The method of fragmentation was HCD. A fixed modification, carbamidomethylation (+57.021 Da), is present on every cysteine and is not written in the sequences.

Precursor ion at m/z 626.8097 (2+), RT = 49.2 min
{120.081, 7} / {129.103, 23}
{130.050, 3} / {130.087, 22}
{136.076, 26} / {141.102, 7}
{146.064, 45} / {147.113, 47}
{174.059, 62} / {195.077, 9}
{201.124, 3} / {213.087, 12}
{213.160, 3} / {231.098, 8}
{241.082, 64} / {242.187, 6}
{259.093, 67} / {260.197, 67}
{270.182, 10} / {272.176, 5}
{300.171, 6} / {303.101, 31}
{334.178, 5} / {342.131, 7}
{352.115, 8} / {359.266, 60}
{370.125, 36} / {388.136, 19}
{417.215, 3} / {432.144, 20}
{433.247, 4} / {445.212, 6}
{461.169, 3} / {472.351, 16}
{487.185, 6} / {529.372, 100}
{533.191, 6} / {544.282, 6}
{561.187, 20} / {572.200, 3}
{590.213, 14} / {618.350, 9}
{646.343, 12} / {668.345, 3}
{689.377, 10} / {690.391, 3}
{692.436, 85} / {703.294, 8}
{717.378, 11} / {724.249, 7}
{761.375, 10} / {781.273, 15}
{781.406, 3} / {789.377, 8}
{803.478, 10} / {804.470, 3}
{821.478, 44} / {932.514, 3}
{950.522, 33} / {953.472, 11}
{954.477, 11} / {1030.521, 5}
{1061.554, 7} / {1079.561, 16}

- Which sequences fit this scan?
  [Acetyl]-MEEEYGLVLK
Probability correct: 99%
Alternatives: n/a

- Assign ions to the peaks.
  y1 147.113, y2 260.197, y3 359.266, y4 472.351, y5 529.372, y6 692.436, y7 821.478, y8 950.522, y9 1079.561, b1 174.059, b2 303.101, b3 432.144, b4 561.187, b5 724.249, b6 781.273, y1-H2O 129.103, y1-NH3 130.087, y2-H2O 242.187, y8-H2O 932.514, y9-H2O 1061.554, a1 146.064, a4 533.191, LV internal 213.160, EE-CO internal 231.098, EE-H2O internal 241.082, EE internal 259.093, GLV internal 270.182, YGL internal 334.178, EEE-H2O internal 370.125, EEE internal 388.136, YGLV internal 433.247, Imm-Y 136.076

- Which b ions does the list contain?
  b1, b2, b3, b4, b5 and b6.